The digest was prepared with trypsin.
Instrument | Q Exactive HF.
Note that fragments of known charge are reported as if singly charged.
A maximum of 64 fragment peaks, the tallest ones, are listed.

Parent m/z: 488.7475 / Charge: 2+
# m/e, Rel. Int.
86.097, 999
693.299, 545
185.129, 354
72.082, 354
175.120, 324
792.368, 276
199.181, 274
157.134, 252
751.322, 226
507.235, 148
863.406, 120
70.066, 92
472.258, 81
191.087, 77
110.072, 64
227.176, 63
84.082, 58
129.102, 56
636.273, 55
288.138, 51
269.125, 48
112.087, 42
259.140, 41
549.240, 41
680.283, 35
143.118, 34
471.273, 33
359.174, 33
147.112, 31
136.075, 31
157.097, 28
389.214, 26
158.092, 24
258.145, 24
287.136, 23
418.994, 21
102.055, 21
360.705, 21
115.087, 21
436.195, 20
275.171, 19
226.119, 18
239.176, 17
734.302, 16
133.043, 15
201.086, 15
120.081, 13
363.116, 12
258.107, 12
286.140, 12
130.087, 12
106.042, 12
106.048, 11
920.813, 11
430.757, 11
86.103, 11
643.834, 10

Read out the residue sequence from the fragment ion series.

Charge 2+ and m/z 488.7475 put the neutral mass of the precursor at 975.480 Da.

From a start of water plus a proton (19.018), the y ions read from the C-terminal end:
y1 175.120: +156.102 = R
y3 436.195: +261.075 = a gap that may be C(+57.02) + T, or M(+15.99) + N (this step gives no order)
y4 507.235: +71.040 = A
y5 636.273: +129.038 = E
y6 693.299: +57.026 = G
y7 792.368: +99.069 = V
y8 863.406: +71.038 = A
Remaining mass between the last y ion and MH+: 113.08 = L/I

Result: LAVGEA{261.075}R, incomplete where a mass is shown. Read L as L or I.

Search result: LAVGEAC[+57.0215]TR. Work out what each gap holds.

Gap 261.075 -> C[+57.0215]T (261.078)
Peptide mass: 975.481 Da (calculated).

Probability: 0.99
Peak assignments:
imm. V 72.082
imm. L/I 86.097
imm. E 102.055
imm. R-NH3 112.087
int(VG-CO) 129.102
imm. C(cam) 133.043
int(VG) 157.097
a2 157.134
y1-NH3 158.092
y1 175.120
b2 185.129
int(EA) 201.086
int(GEA) 258.107
y2-NH3 259.140
int(VGE) 286.140
y3 436.195
y4 507.235
y5 636.273
y6 693.299
y7 792.368
y8 863.406